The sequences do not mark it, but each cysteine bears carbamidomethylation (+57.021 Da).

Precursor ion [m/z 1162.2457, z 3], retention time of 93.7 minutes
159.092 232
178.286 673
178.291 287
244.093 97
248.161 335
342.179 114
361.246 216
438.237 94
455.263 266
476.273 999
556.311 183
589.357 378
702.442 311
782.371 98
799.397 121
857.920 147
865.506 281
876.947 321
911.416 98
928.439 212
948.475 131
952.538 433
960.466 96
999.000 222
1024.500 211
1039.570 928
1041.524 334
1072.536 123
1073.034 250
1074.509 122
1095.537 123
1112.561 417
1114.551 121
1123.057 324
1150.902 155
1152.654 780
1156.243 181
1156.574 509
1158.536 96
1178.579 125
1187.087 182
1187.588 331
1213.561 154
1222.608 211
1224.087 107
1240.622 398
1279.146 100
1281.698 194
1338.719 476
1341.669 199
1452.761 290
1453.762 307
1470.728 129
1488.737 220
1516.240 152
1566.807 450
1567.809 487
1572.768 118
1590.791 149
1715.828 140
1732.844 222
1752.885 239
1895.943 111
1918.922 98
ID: GGLNLTNEELAQTFTE(me)WNNGELSSYLIDITK (confidence 90%)
Modifications: methylation on E16 | Formula: C154H238N38O54 | Mass error: +3.1 ppm | Matched intensity: 87% | Cleavages seen: 25 of 30 | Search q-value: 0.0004 | Taxon: Escherichia coli | Observed mass: 3483.715 Da
Fragment assignments:
159.092 → immonium W
244.093 → NE internal
248.161 → y2
342.179 → b4
361.246 → y3
438.237 → b5-NH3
455.263 → b5
476.273 → y4
556.311 → b6
589.357 → y5
702.442 → y6
782.371 → b8-NH3
799.397 → b8
865.506 → y7
876.947 → y15++
911.416 → b9-NH3
928.439 → b9
948.475 → y16++
952.538 → y8
999.000 → y17++
1024.500 → b10-NH3
1039.570 → y9
1041.524 → b10
1072.536 → y18++
1073.034 → y18++ 13C
1095.537 → b11-NH3
1112.561 → b11
1114.551 → y19-NH3++
1123.057 → y19++
1152.654 → y10
1156.243 → precursor-H2O+++
1156.574 → precursor-NH3+++
1178.579 → y20-NH3++
1187.087 → y20++
1187.588 → y20++ 13C
1222.608 → y21++
1240.622 → b12
1279.146 → y22++
1281.698 → y11
1338.719 → y12
1341.669 → b13
1452.761 → y13
1453.762 → y13 13C
1470.728 → b14-H2O
1488.737 → b14
1566.807 → y14
1567.809 → y14 13C
1572.768 → b15-NH3
1715.828 → b16-NH3
1732.844 → b16
1752.885 → y15
1895.943 → y16
1918.922 → b17

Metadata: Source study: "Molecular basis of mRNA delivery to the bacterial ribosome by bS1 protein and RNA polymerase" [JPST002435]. The sample originates from Escherichia coli. Sample conditions: fraction: peptide SEC fraction 6. The protease here was trypsin. Fragmentation: HCD; instrument: Orbitrap Fusion Lumos.